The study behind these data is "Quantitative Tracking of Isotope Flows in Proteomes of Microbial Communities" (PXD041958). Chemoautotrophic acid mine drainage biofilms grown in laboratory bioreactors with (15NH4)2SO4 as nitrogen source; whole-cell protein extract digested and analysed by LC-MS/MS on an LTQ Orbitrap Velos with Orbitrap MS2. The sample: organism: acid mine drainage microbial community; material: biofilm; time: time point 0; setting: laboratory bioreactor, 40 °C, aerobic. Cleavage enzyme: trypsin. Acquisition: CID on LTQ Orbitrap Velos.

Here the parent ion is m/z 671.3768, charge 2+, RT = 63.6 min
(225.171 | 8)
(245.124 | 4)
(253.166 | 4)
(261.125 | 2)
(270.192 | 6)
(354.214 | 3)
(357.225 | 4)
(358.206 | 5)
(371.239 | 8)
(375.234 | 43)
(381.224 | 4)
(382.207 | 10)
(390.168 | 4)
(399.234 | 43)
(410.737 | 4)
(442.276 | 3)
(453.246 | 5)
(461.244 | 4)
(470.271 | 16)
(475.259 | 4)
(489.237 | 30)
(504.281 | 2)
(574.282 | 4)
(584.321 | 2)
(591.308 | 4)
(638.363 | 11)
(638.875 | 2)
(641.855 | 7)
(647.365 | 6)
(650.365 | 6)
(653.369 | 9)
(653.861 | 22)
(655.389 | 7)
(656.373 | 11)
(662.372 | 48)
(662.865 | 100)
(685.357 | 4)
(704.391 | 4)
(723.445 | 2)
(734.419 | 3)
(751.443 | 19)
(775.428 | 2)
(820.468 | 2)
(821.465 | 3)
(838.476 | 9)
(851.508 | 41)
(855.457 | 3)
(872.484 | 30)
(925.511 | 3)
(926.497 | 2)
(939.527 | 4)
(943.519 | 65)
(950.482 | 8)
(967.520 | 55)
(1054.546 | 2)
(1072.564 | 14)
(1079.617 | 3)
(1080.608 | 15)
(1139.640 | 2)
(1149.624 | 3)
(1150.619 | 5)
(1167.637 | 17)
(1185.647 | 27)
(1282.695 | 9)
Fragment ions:
375.234 y3 +LSR
504.281 y4 +E
591.308 y5 +S
704.391 y6 +L
775.428 y7 +A
872.484 y8 +P
943.519 y9 +A
1072.564 y10 +E
1185.647 y11 +L
270.192 b2 +RL
399.234 b3 +E
470.271 b4 +A
638.363 b6 +PA
751.443 b7 +L
838.476 b8 +S
967.520 b9 +E
1080.608 b10 +L
1167.637 b11 +S
584.321 b11++
245.124 y2-NH3
357.225 y3-H2O
358.206 y3-NH3
574.282 y5-NH3
855.457 y8-NH3
925.511 y9-H2O
926.497 y9-NH3
1054.546 y10-H2O
253.166 b2-NH3
381.224 b3-H2O
382.207 b3-NH3
453.246 b4-NH3
734.419 b7-NH3
820.468 b8-H2O
410.737 b8-H2O++
475.259 b9-H2O++
1149.624 b11-H2O
1150.619 b11-NH3
371.239 a3
442.276 a4
723.445 a7
939.527 a9
1139.640 a11
662.372 prec-H2O++
662.865 prec-NH3++
Call: RLEAPALSELSR
Chance of being right: 0.99
Chemical formula: C57H100N18O19 | Calculated monoisotopic mass: 1340.7412 Da | Explained intensity: 77% | Cleavages seen: 11 of 11 | Measured neutral mass: 1340.739 Da | Residues whose order the peaks leave open: none